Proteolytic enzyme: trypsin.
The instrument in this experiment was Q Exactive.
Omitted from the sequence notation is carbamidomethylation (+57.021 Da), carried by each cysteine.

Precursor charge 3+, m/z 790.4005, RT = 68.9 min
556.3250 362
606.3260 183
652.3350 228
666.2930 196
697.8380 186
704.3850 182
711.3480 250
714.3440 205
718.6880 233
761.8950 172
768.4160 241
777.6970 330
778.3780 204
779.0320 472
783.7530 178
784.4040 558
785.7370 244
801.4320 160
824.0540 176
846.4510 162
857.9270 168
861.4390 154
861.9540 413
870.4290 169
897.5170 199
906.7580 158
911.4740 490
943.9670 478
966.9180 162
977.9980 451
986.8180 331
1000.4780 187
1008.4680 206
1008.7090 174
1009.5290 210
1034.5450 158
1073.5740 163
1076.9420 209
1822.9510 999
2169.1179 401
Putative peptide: unidentified
Observed mass: 2368.180 Da